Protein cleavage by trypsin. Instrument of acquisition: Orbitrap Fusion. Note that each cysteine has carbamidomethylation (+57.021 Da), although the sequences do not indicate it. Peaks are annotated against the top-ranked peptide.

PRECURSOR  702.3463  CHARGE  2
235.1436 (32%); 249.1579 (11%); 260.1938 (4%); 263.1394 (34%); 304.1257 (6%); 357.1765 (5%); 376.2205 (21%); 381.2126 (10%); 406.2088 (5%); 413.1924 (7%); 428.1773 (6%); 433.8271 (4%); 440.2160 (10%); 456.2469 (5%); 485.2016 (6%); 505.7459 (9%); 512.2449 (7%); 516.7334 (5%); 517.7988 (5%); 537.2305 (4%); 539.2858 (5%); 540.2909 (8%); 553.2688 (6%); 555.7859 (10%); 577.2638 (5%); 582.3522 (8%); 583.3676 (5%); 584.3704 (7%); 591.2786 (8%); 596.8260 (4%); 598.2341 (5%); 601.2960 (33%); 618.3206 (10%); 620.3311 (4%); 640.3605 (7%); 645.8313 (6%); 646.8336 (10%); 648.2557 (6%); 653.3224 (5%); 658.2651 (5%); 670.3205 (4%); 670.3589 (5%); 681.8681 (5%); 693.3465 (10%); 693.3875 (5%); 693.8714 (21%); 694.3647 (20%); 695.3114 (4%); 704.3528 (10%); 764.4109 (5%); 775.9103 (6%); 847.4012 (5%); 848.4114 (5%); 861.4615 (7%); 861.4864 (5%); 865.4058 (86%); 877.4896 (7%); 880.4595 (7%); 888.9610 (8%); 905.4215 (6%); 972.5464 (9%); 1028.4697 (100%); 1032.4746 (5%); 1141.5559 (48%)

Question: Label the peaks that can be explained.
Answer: a(2) (235.14) | b(2) (263.14) | b(3) (376.22) | y(3) (381.21) | internal YYT (428.18) | internal YLY (440.22) | internal YYTG (485.20) | b(4) (539.29) | y(5) (601.30) | parent-H2O++ (693.35) | y(7)-H2O (847.40) | y(7)-H2O M+1 (848.41) | y(7) (865.41) | y(8) (1028.47) | y(9) (1141.56)

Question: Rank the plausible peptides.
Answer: VYLYYTGYYAK
Est. probability: 0.99

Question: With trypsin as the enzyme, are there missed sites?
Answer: No, none.